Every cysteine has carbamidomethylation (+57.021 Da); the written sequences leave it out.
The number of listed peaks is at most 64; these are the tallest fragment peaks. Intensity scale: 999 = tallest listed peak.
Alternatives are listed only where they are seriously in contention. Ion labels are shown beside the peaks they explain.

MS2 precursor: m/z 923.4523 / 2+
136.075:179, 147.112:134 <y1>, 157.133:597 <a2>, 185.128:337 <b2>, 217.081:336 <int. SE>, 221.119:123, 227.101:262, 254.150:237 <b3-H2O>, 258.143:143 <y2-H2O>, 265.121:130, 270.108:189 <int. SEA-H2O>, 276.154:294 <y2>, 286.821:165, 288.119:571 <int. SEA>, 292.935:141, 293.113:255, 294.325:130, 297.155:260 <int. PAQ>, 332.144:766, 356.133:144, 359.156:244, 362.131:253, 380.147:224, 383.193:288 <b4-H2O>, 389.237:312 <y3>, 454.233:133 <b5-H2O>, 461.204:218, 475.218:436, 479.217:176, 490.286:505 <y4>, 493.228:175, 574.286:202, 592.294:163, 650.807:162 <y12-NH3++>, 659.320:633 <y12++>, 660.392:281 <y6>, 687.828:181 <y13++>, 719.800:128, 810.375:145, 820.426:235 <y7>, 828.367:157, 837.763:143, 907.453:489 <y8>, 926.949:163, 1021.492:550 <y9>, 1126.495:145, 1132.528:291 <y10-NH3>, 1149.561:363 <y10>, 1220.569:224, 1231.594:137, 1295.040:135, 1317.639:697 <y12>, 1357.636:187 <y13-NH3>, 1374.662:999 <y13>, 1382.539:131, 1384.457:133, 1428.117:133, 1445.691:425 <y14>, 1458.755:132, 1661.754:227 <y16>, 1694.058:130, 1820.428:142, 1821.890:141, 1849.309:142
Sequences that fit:
* AISEAGPAQNSCGITLEK, 0.99
PTMs: only the fixed ones
Calculated mass: 1844.8938 Da
Cleavages seen: 13 of 17

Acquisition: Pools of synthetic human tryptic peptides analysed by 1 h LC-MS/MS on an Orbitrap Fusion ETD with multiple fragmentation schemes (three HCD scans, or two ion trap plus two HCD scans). Conditions of this sample: run type: standard. Fragmentation | HCD. Source: synthetic peptides.